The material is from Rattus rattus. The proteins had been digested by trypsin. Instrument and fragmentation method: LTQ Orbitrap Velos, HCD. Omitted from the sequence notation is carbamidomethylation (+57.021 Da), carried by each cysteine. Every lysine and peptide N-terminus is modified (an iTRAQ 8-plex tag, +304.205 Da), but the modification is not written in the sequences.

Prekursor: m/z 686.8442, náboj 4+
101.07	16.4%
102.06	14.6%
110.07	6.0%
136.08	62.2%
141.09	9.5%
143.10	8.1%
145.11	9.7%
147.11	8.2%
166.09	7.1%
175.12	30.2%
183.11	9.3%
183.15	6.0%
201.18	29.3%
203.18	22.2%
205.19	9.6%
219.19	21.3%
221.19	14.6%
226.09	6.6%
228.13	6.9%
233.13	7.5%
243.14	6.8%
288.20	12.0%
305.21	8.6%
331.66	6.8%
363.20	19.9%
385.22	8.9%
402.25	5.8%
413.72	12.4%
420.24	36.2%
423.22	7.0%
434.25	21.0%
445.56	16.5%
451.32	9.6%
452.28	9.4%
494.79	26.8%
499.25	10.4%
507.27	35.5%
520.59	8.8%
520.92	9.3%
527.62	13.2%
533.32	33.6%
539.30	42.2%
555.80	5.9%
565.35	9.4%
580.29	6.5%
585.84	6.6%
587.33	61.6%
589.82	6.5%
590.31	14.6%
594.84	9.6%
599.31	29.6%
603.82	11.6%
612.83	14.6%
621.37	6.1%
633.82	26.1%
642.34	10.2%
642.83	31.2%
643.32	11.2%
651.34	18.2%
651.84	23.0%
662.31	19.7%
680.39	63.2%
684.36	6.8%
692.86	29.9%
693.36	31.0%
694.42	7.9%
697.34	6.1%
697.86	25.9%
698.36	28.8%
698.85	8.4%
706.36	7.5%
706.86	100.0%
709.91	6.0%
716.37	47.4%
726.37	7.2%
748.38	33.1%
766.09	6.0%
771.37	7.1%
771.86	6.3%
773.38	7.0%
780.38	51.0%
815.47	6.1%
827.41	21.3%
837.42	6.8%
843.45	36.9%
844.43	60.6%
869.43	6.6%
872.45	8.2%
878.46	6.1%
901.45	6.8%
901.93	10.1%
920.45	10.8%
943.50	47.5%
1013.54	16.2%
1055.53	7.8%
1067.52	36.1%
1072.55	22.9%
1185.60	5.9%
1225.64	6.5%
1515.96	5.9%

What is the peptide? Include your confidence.
EFRFEPSSQM[Oxidation]IEVQEGQNLR
P(correct): 99%
Lower-ranked matches: none

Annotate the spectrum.
m/z 175.12: y(1)+
m/z 288.20: y(2)+
m/z 402.25: y(3)+
m/z 587.33: y(5)+
m/z 716.37: y(6)+
m/z 844.43: y(7)+
m/z 943.50: y(8)+
m/z 1072.55: y(9)+
m/z 434.25: b(1)+
m/z 1013.54: b(5)+
m/z 507.27: b(5)++
m/z 555.80: b(6)++
m/z 599.31: b(7)++
m/z 642.83: b(8)++
m/z 706.86: b(9)++
m/z 780.38: b(10)++
m/z 901.45: b(12)++
m/z 385.22: y(3)-NH3+
m/z 698.36: y(6)-H2O+
m/z 827.41: y(7)-NH3+
m/z 413.72: y(7)-H2O++
m/z 590.31: b(7)-H2O++
m/z 633.82: b(8)-H2O++
m/z 697.86: b(9)-H2O++
m/z 771.37: b(10)-H2O++
m/z 771.86: b(10)-NH3++
m/z 228.13: int(VQ)
m/z 243.14: int(IE)
m/z 580.29: int(FRFE)
m/z 101.07: Imm-Q
m/z 102.06: Imm-E
m/z 305.21: intact tag

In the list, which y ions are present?
y1, y2, y3, y5, y6, y7, y8 and y9.